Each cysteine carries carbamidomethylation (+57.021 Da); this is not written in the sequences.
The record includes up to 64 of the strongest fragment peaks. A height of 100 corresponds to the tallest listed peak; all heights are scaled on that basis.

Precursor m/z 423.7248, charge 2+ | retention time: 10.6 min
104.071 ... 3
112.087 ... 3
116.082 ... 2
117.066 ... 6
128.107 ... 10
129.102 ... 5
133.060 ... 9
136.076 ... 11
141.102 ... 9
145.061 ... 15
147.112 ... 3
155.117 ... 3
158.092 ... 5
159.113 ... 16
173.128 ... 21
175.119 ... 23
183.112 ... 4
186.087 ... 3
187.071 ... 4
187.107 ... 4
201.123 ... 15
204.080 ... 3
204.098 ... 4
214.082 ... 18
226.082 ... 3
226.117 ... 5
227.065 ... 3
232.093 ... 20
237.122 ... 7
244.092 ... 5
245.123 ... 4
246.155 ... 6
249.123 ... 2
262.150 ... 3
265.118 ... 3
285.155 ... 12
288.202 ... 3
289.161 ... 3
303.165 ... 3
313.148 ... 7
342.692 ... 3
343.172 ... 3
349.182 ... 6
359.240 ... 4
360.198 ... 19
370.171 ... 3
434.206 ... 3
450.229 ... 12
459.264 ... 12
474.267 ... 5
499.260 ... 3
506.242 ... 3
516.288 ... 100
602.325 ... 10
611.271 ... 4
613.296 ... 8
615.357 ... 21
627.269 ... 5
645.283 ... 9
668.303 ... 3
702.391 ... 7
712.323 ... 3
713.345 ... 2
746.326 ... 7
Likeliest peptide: SGSVGVANR (99%)
PTMs: none
Theoretical neutral mass: 845.4355 Da
Intensity explained: 57%
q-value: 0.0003
From protein: LysM domain-containing protein (AXG93_4448s1050, A0A176VD03)
Residues: 1395-1403
Organism: Marchantia polymorpha
Neutral mass: 845.435 Da
Order taken from the database: S1-G2
What each peak is:
104.071 ... 3 = ?
112.087 ... 3 = immonium R-NH3
116.082 ... 2 = ?
117.066 ... 6 = a2
128.107 ... 10 = ?
129.102 ... 5 = ?
133.060 ... 9 = ?
136.076 ... 11 = ?
141.102 ... 9 = ?
145.061 ... 15 = b2
147.112 ... 3 = ?
155.117 ... 3 = ?
158.092 ... 5 = y1-NH3
159.113 ... 16 = int SV-CO
173.128 ... 21 = ?
175.119 ... 23 = y1
183.112 ... 4 = ?
186.087 ... 3 = int AN
187.071 ... 4 = ?
187.107 ... 4 = int SV
201.123 ... 15 = ?
204.080 ... 3 = ?
204.098 ... 4 = a3
214.082 ... 18 = b3-H2O
226.082 ... 3 = ?
226.117 ... 5 = ?
227.065 ... 3 = ?
232.093 ... 20 = b3
237.122 ... 7 = ?
244.092 ... 5 = ?
245.123 ... 4 = ?
246.155 ... 6 = ?
249.123 ... 2 = ?
262.150 ... 3 = ?
265.118 ... 3 = ?
285.155 ... 12 = int VAN
288.202 ... 3 = ?
289.161 ... 3 = y2
303.165 ... 3 = ?
313.148 ... 7 = b4-H2O
342.692 ... 3 = y7-H2O^2+
343.172 ... 3 = y3-NH3
349.182 ... 6 = ?
359.240 ... 4 = ?
360.198 ... 19 = y3
370.171 ... 3 = b5-H2O
434.206 ... 3 = ?
450.229 ... 12 = ?
459.264 ... 12 = y4
474.267 ... 5 = ?
499.260 ... 3 = y5-NH3
506.242 ... 3 = ?
516.288 ... 100 = y5
602.325 ... 10 = ?
611.271 ... 4 = ?
613.296 ... 8 = ?
615.357 ... 21 = y6
627.269 ... 5 = ?
645.283 ... 9 = ?
668.303 ... 3 = ?
702.391 ... 7 = y7
712.323 ... 3 = ?
713.345 ... 2 = ?
746.326 ... 7 = ?

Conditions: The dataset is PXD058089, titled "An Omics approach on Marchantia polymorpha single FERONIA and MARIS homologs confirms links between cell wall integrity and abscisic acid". organism=Marchantia polymorpha. The sample: run type: fraction series; material: thallus with rhizoids; pooled conditions: Tak-1, Tak-2, Mpfer-1, Mpmri-1; extract: strong cation exchange fractionation; fraction: SCX fraction 6. Proteolytic enzyme: trypsin. Which instrument and fragmentation? Q Exactive Plus and HCD.